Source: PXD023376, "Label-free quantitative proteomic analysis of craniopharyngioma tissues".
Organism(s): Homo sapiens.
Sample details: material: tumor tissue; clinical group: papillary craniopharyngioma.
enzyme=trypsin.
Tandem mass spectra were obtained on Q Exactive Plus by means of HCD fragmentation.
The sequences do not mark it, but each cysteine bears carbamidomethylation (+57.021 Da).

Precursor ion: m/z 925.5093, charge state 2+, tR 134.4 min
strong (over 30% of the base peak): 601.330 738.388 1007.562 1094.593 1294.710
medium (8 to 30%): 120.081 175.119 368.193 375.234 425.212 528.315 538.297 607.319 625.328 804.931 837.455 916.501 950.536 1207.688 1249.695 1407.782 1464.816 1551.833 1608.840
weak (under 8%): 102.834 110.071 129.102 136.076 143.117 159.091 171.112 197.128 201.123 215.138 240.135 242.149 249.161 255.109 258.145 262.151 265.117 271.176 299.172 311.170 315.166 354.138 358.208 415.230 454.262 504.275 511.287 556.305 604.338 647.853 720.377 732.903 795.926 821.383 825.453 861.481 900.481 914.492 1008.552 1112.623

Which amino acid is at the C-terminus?
It is arginine (R).

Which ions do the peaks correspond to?
y1 175.119, y2 262.151, y3 375.234, y4 504.275, y5 601.330, y6 738.388, y7 837.455, y8 950.536, y9 1007.562, y10 1094.593, y11 1207.688, y11^2 604.338, y12 1294.710, y12^2 647.853, y13 1407.782, y14 1464.816, y14^2 732.903, y15 1551.833, y16 1608.840, y16^2 804.931, y17^2 861.481, b3 242.149, b4 299.172, b7 556.305, b11 900.481, b13 1112.623, b14 1249.695, y3-17 358.208, y6-18 720.377, y16-18^2 795.926, b5-18 368.193, b6-18 425.212, b7-18 538.297, b8-18 625.328, b10-18 825.453, a4 271.176, a7 528.315, parent-18^2 916.501, int(GL-28) 143.117, int(GL) 171.112, int(LS) 201.123, int(LGS-18) 240.135, int(LGS) 258.145, int(GLGS) 315.166, immonium H 110.071

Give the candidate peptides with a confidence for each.
AGLGSGLSLSGLVHPELSR (prob. 0.99)

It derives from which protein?
Very long-chain specific acyl-CoA dehydrogenase, mitochondrial (ACADVL, P49748), residues 513 to 531.

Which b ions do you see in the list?
b3, b4, b7, b11, b13 and b14.

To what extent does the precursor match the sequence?
We calculate m/z 925.5102, so the error is -0.9 ppm.